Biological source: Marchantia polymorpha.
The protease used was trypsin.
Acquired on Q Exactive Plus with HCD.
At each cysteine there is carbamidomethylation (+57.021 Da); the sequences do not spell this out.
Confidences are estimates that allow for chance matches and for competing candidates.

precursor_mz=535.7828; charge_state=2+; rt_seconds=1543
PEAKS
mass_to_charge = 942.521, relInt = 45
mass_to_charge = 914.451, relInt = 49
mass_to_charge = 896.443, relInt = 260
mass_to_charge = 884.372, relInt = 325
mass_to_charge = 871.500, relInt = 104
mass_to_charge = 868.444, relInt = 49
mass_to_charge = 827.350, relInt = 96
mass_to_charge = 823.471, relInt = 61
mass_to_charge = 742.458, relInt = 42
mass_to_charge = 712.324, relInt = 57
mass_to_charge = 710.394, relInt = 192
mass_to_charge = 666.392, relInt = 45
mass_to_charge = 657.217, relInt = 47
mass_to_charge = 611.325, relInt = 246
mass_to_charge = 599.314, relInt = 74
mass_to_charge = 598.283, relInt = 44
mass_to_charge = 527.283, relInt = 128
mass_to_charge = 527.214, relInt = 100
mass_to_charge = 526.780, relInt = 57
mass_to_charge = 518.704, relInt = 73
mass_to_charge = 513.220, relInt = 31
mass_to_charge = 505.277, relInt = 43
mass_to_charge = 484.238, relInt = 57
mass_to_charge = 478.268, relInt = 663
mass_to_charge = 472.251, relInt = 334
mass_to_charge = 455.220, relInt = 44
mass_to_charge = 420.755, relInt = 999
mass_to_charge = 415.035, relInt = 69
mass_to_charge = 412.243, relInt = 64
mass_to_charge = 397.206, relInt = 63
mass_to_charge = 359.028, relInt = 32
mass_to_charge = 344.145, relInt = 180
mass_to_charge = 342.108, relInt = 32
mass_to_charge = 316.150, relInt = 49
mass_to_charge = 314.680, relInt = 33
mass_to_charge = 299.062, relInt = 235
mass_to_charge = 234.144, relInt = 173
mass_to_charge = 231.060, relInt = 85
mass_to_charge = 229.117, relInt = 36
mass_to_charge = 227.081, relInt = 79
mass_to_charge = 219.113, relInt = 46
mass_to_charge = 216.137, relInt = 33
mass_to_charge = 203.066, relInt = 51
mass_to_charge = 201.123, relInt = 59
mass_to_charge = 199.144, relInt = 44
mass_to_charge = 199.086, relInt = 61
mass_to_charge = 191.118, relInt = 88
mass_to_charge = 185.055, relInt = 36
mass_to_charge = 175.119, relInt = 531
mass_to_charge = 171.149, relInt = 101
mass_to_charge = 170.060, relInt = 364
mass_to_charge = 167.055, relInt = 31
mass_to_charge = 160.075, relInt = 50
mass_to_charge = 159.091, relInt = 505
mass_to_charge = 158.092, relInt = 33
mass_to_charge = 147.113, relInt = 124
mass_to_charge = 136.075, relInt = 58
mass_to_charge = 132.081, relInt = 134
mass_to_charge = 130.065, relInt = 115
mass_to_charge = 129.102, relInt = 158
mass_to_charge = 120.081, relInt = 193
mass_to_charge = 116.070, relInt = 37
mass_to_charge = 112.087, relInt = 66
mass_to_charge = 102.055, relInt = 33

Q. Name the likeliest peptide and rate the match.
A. DDLVRPAER
Confidence in the match: 0.99

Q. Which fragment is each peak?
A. [(102.055, "imm(E)"), (112.087, "imm(R-NH3)"), (158.092, "y1-NH3"), (175.119, "y1"), (201.123, "int(DL-CO)"), (203.066, "a2"), (229.117, "int(DL)"), (231.060, "b2"), (314.680, "y5++"), (316.150, "a3"), (344.145, "b3"), (412.243, "y7-NH3++"), (420.755, "y7++"), (455.220, "y4-NH3"), (472.251, "y4"), (478.268, "y8++"), (526.780, "precursor-H2O++"), (599.314, "b5"), (611.325, "y5-NH3"), (710.394, "y6-NH3"), (823.471, "y7-NH3"), (868.444, "a8"), (896.443, "b8")]
Likely co-fragmented peptide: WGDNNSYSK, 2+, precursor 535.73. Ions: y1 147.113, y2 234.144, y3 397.206, y4 484.238, y5 598.283, y6 712.324, y7 827.350, y8 884.372